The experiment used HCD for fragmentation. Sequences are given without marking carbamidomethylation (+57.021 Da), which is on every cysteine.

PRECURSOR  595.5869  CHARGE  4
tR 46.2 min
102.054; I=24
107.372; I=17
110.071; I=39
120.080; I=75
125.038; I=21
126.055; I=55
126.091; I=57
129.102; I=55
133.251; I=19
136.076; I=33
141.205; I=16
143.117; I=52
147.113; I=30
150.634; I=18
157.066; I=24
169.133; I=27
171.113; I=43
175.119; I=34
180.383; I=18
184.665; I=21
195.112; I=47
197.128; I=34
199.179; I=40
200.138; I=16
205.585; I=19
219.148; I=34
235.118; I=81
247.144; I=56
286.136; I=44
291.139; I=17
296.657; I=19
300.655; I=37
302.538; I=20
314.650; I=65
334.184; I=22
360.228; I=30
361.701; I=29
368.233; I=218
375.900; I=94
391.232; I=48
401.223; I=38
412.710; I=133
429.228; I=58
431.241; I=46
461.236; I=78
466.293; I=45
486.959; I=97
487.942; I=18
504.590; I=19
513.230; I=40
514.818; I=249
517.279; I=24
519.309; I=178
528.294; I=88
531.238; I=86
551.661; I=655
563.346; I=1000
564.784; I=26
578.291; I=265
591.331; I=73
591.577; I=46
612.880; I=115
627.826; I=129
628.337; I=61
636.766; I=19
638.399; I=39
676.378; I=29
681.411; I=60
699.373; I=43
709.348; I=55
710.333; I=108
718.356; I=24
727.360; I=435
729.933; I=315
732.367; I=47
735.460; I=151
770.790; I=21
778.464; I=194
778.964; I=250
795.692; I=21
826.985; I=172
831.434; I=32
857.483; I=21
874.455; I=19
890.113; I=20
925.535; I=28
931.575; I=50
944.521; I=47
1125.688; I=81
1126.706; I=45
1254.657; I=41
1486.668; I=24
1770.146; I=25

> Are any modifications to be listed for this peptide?
Yes - acetylation on the N-terminus.

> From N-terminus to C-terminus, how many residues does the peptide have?
It has 22 residues.

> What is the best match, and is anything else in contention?
1) [Acetyl]-KDASSPVPPPHVPPPVPPLRPR [0.99]

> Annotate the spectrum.
- H immonium, 110.07
- a1, 143.12
- PV-CO internal, 169.13
- b1, 171.11
- y1, 175.12
- PP internal, 195.11
- PV internal, 197.13
- PH internal, 235.12
- b2, 286.14
- b6²⁺, 314.65
- PHV internal, 334.18
- y6²⁺, 368.23
- y10³⁺, 375.90
- PVPP internal, 391.23
- b8²⁺, 412.71
- PPHV internal, 431.24
- b9²⁺, 461.24
- y8²⁺, 466.29
- y13³⁺, 486.96
- b5-H2O, 513.23
- y9²⁺, 514.82
- y14³⁺, 519.31
- PPPHV internal, 528.29
- b5, 531.24
- y15³⁺, 551.66
- y10²⁺, 563.35
- b11²⁺, 578.29
- prec-NH3⁴⁺, 591.33
- prec-NH3⁴⁺ isotope, 591.58
- y11²⁺, 612.88
- b12²⁺, 627.83
- y5, 638.40
- y12²⁺, 681.41
- b7-H2O, 709.35
- b7-NH3, 710.33
- b7, 727.36
- y13²⁺, 729.93
- y6, 735.46
- y14²⁺, 778.46
- y14²⁺ isotope, 778.96
- y15²⁺, 826.99
- y8, 931.58
- y10, 1125.69
- b12, 1254.66

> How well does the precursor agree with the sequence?
The error is -1.6 ppm relative to the theoretical m/z of 595.5878.